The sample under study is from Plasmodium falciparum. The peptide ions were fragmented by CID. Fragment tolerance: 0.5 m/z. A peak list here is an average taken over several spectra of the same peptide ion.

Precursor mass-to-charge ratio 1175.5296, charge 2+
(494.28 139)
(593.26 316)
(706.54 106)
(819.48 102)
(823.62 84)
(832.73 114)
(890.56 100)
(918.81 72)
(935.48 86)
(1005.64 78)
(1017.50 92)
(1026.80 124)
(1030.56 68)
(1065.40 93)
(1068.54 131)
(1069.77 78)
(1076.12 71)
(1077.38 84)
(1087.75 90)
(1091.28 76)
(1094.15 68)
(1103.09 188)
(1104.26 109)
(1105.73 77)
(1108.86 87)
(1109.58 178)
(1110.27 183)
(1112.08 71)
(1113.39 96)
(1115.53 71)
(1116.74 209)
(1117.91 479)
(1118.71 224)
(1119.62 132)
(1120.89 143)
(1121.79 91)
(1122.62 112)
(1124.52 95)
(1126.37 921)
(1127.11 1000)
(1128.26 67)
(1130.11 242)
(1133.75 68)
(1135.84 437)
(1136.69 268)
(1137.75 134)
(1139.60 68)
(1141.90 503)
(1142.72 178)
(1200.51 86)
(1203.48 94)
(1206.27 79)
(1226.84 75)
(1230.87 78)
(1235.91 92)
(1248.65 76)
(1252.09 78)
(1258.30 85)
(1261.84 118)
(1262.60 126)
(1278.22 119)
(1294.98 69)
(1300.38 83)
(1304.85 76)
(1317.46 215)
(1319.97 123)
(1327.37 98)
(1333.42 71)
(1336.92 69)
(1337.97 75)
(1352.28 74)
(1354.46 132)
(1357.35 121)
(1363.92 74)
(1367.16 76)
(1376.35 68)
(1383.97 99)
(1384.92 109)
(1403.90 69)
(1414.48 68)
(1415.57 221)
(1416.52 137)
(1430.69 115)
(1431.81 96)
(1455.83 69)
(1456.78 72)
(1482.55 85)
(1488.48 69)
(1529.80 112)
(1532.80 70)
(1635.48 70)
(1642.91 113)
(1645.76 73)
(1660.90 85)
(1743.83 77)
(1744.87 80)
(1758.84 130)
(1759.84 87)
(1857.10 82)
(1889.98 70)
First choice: ISYNETNLS(ph)ENDALIVMSEK
Reliability: 99%
Elemental formula: C96H157N24O40PS
Explained intensity: 26%
Residues the ladder does not order: I1-E5, N7-L8, E10-N11, M17-K20
Assignments: 494.28 -> y4, 593.26 -> y5, 706.54 -> y6, 819.48 -> y7, 890.56 -> y8, 1005.64 -> y9, 1248.65 -> y11, 1415.57 -> y12, 1642.91 -> y14, 1743.83 -> y15, 935.48 -> b8, 1430.69 -> y13-98, 1645.76 -> y15-98, 823.62 -> y15-98(2+), 1133.75 -> b10-98, 1758.84 -> b16-98, 1889.98 -> b17-98, 1317.46 -> y12-98 or a11, 1126.37 -> p-98(2+), 1416.52 -> y12 iso1, 1431.81 -> y13-98 iso1, 1744.87 -> y15 iso1, 1759.84 -> b16-98 iso1